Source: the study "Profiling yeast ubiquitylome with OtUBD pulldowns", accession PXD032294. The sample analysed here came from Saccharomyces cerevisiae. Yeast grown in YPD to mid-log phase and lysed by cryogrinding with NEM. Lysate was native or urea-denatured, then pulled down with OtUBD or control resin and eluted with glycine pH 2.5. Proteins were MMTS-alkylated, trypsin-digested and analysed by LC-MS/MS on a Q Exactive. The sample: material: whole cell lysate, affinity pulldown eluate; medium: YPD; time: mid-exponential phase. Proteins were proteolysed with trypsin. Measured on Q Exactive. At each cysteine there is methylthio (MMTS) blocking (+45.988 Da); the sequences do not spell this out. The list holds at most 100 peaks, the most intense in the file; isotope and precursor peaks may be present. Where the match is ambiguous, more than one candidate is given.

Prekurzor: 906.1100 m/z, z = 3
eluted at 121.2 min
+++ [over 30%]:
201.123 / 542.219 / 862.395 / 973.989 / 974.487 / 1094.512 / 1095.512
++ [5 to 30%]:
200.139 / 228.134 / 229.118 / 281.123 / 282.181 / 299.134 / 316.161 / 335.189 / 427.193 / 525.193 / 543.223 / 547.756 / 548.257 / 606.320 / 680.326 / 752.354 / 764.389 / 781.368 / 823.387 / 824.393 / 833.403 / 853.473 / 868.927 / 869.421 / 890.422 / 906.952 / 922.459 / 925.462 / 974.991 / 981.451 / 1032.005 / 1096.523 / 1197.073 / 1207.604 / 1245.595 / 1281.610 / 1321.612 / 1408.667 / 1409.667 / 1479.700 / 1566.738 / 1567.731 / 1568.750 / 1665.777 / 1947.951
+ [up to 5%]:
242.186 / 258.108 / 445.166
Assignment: EVPSNQDPLAVSASNLPEFDRDSTK [99%]
Chemical formula: C115H182N32O44
Theoretical neutral mass: 2715.2988 Da
Explained intensity: 74%
Bonds covered: 13 of 24
Neutral mass: 2715.308 Da
Order not shown by the fragments: E1-V2, P3-D7, P17-D20, R21-D22, S23-K25
Peak labels: y9+ (1094.512); y9+ iso1 (1095.512); int. PSNQD (542.219); y18++ iso1 (974.487); y18++ (973.989); a2+ (201.123); y14+ (1566.738); int. NL-CO (200.139); y18++ iso2 (974.991); y9++ (547.756); y14+ iso1 (1567.731); y9+ iso2 (1096.523); b2+ (229.118); int. PSN (299.134); y12+ (1408.667); int. PSNQ (427.193); int. PLA (282.181); int. PSNQD iso1 (543.223); y12+ iso1 (1409.667); y16++ iso1 (869.421); y15+ (1665.777); y16++ (868.927); int. NL (228.134); y5+ (606.320); y9++ iso1 (548.257); int. PSN-H2O (281.123); y13+ (1479.700); y10+ (1207.604); y17++ (925.462); y11+ (1321.612); y3+ (335.189); y15++ (833.403); int. SNQD (445.166)